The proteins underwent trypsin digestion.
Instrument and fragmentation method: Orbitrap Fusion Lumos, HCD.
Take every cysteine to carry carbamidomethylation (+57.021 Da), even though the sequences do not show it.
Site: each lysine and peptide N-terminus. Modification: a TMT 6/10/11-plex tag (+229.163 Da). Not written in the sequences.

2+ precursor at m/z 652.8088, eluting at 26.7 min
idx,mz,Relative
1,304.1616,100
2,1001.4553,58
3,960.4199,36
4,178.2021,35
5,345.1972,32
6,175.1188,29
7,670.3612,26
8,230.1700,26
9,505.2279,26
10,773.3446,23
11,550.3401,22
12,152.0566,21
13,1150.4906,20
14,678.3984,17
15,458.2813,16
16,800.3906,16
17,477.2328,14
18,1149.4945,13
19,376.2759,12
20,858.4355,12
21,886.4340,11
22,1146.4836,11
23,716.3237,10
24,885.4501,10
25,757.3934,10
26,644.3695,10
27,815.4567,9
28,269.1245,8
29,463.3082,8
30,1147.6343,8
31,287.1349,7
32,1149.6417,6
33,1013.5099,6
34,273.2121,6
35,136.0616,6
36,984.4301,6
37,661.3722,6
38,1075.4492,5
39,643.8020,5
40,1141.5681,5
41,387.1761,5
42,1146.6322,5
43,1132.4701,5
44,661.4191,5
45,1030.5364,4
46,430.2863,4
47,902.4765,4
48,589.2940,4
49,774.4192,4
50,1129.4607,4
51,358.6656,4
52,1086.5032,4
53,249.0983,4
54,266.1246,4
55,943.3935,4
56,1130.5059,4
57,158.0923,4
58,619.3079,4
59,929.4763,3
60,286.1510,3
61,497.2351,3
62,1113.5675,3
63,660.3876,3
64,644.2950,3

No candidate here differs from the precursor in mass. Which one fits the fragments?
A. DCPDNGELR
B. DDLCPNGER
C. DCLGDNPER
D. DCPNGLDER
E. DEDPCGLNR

DCPNGLDER, listed as D. The b and y ion matches total 6 for A, 6 for B, 8 for C, 12 for D and 5 for E.

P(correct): 99%
Matched peaks: 175.1188 y1+ | 304.1616 y2+ | 589.2940 y5+ | 800.3906 y7+ | 960.4199 y8+ | 345.1972 b1+ | 505.2279 b2+ | 716.3237 b4+ | 773.3446 b5+ | 886.4340 b6+ | 1001.4553 b7+ | 1130.5059 b8+ | 158.0923 y1-NH3+ | 286.1510 y2-H2O+ | 287.1349 y2-NH3+ | 943.3935 y8-NH3+ | 984.4301 b7-NH3+ | 477.2328 a2+ | 858.4355 a6+ | 643.8020 p-H2O++ | 644.2950 p-NH3++ | 269.1245 internal PNG | 497.2351 internal PNGLD | 230.1700 cleaved tag
Probably co-isolated: DLPDSQQQHQSSK (3+), giving 376.2759 y1+ | 458.2813 b2+ | 463.3082 y2+ | 550.3401 y3+ | 670.3612 b4+ | 678.3984 y4+ | 757.3934 b5+ | 815.4567 y5+ | 885.4501 b6+ | 1013.5099 b7+ | 1141.5681 b8+